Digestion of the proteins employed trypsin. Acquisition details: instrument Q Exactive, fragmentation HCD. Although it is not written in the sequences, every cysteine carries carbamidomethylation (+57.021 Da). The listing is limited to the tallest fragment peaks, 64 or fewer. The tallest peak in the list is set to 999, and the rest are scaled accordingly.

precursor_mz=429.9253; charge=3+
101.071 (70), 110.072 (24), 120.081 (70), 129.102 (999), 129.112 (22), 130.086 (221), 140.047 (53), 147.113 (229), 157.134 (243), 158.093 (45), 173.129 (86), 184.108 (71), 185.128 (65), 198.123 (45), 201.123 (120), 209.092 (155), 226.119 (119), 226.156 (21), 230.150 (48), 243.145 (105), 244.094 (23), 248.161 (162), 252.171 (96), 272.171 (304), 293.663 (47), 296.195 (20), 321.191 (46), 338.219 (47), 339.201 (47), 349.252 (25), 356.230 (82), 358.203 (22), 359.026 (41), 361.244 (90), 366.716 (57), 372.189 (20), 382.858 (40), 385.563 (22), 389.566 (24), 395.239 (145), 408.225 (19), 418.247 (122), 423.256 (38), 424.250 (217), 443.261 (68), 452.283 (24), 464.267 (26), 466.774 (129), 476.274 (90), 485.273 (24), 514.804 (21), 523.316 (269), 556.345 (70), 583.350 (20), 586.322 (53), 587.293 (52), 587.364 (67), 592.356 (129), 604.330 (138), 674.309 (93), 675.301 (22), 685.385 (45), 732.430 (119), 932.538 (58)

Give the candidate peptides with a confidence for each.
NKISIKQN[+0.9840]ITK
ID confidence: 98%
Lower-ranked matches: none

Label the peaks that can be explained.
147.113 = y1 | 248.161 = y2 | 361.244 = y3 | 476.274 = y4 | 604.330 = y5 | 732.430 = y6 | 366.716 = y6²⁺ | 423.256 = y7²⁺ | 932.538 = y8 | 466.774 = y8²⁺ | 523.316 = y9²⁺ | 587.364 = y10²⁺ | 243.145 = b2 | 356.230 = b3 | 443.261 = b4 | 556.345 = b5 | 464.267 = b8²⁺ | 129.102 = y1-H2O | 130.086 = y1-NH3 | 230.150 = y2-H2O | 586.322 = y5-H2O | 293.663 = y5-H2O²⁺ | 358.203 = y6-NH3²⁺ | 514.804 = y9-NH3²⁺ | 226.119 = b2-NH3 | 338.219 = b3-H2O | 339.201 = b3-NH3 | 424.250 = precursor-NH3³⁺ | 173.129 = IS-CO internal | 201.123 = IS internal | 244.094 = QN[+0.9840] internal | 372.189 = KQN[+0.9840] internal | 485.273 = IKQN[+0.9840] internal | 101.071 = imm Q

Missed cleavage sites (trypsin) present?
Yes, 2: after K2 and K6.

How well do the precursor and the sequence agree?
Referenced to the computed m/z of 429.9259, the error is -1.3 ppm.

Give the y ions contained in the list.
y1, y2, y3, y4, y5, y6, y7, y8, y9 and y10.

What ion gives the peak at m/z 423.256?
For m/z 423.256, the assignment is y7²⁺: the last 7 residues (IKQNITK), charge 2+.